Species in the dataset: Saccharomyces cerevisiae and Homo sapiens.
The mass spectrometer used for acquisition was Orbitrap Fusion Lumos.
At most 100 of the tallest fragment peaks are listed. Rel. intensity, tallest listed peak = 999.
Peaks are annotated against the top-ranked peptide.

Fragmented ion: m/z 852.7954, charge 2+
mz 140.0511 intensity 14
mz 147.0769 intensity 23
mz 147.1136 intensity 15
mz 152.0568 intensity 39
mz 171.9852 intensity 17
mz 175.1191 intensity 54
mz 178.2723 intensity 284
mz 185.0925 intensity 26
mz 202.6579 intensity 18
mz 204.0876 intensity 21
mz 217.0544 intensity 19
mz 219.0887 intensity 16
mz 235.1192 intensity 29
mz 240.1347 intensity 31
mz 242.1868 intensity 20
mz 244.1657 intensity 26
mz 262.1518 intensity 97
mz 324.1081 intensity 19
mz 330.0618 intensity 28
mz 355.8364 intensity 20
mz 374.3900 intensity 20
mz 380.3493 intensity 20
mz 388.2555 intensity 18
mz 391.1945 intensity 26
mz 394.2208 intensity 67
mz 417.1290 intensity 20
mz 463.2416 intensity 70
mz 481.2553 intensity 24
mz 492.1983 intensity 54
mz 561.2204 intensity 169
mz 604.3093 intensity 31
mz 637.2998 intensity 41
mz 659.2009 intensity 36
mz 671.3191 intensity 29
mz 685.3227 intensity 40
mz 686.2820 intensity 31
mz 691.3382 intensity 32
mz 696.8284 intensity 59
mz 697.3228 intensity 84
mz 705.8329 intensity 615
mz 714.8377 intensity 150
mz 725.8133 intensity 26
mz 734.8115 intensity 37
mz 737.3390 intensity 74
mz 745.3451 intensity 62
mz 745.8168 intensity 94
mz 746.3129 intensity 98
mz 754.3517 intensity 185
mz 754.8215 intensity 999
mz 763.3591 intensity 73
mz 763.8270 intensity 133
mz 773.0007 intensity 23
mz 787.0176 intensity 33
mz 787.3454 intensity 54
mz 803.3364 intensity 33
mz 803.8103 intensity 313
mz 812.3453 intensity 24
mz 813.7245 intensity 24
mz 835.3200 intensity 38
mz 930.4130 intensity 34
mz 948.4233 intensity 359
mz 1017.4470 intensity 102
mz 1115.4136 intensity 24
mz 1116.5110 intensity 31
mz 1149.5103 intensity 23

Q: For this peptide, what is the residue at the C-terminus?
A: Arginine, symbol R.

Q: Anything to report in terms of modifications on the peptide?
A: Yes. Modification list: phosphorylation on S1, phosphorylation on S3, phosphorylation on S5 and carbamidomethylation on C7.

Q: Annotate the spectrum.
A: 175.1191 (y1 +R), 262.1518 (y2 +S), 391.1945 (y3 +E), 604.3093 (y5 +NV), 691.3382 (y6 +S), 948.4233 (y8 +PC[Carbamidomethyl]), 1115.4136 (y9 +S[Phospho]), 324.1081 (b2 +S[Phospho]R), 930.4130 (y8-H2O), 1017.4470 (y9-H3PO4), 1116.5110 (y10-H3PO4), 492.1983 (b4-H3PO4), 659.2009 (b5-H3PO4), 803.8103 (parent-H3PO4(2+))

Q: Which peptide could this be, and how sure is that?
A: S[Phospho]RS[Phospho]VS[Phospho]PC[Carbamidomethyl]SNVESR - near certain

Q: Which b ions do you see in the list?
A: b2.

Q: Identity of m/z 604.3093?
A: The ion y5 accounts for m/z 604.3093: the last 5 residues (NVESR), charge 1+.